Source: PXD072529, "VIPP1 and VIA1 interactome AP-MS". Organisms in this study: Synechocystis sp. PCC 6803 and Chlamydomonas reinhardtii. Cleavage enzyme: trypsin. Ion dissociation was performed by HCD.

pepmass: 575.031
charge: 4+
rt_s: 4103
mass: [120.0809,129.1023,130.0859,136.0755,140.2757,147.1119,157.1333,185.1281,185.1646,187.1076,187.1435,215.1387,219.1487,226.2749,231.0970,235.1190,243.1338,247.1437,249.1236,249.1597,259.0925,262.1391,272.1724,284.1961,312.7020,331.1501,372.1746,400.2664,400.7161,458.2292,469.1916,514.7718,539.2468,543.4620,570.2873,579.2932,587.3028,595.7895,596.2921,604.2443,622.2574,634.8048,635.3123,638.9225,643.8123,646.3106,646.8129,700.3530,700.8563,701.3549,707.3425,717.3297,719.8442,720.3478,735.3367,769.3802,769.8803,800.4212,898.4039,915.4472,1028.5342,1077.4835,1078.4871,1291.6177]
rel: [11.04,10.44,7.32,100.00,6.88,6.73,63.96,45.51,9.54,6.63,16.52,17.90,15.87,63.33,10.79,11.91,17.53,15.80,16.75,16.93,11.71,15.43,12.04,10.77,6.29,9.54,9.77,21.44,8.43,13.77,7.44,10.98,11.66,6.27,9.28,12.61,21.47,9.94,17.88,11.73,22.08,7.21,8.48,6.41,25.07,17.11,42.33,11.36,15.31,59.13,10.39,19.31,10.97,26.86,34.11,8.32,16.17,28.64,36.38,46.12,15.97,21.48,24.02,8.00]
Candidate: HPNADSLYLEEIDVGEDKPR, very strong, 99%
Chemical formula: C99H153N27O36; Calculated monoisotopic mass: 2296.0972 Da; Matched intensity: 51%; Bond coverage: 12 of 19; Protein's organism: Chlamydomonas reinhardtii; Observed mass: 2296.095 Da
Marked peaks:
136.0755: imm(Y)
701.3549: y6
915.4472: y8
898.4039: b8
735.3367: b7
800.4212: y7
643.8123: y11^2+
622.2574: b6
400.2664: y3
717.3297: b7-H2O
215.1387: internal LE-CO
243.1338: internal LE
1028.5342: y9
700.8563: y12^2+ 13C
458.2292: y8^2+
579.2932: y10^2+
272.1724: y2
235.1190: b2
604.2443: b6-H2O
259.0925: internal EE
700.3530: y12^2+
514.7718: y9^2+
231.0970: internal EE-CO
707.3425: a7
372.1746: internal LEE
331.1501: b3-H2O
570.2873: y10-H2O^2+
635.3123: y11-H2O^2+ 13C
400.7161: y7^2+
634.8048: y11-H2O^2+